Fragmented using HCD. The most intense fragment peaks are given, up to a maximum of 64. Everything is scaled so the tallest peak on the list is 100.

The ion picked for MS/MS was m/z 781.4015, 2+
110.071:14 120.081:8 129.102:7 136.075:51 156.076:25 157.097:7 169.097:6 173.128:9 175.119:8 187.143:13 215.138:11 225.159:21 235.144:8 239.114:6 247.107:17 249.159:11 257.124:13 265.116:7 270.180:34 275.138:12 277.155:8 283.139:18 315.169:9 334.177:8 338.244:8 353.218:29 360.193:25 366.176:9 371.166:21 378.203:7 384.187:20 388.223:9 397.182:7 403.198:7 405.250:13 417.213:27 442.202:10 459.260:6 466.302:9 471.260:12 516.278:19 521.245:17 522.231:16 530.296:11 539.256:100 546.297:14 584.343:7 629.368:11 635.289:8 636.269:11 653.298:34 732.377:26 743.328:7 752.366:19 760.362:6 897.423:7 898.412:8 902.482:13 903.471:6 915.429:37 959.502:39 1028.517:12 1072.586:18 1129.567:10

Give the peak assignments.
y5+ = 539.256, imm. Y = 136.075, y8+ = 915.429, y6+ = 653.298, b3+ = 270.180, int LYT-H2O = 360.193, y1+ = 156.076, y3+ = 371.166, int PANT = 384.187, y7+ = 752.366, b5-H2O+ = 516.278, int NPA = 283.139, y5-H2O+ = 521.245, int YT-H2O = 247.107, y5-NH3+ = 522.231, imm. H = 110.071, y2+ = 257.124, int TI-CO = 187.143, y9+ = 1028.517, y6-NH3+ = 636.269, b6-H2O+ = 629.368, int TI = 215.138, int LY-CO = 249.159, y10+ = 1129.567, y4+ = 442.202, y8-NH3+ = 898.412, y6-H2O+ = 635.289, int LY = 277.155, int GLY = 334.177, int NPAN = 397.182, y8-H2O+ = 897.423, a2+ = 129.102, b2+ = 157.097, int YT = 265.116, int LYT = 378.203, y2-H2O+ = 239.114, int PA = 169.097

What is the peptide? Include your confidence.
VGLYTIYVNPANTH
Est. probability: 99%

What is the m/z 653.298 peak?
m/z 653.298, ion y6+, the last 6 residues (NPANTH), charge 1+.

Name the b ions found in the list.
b2 and b3.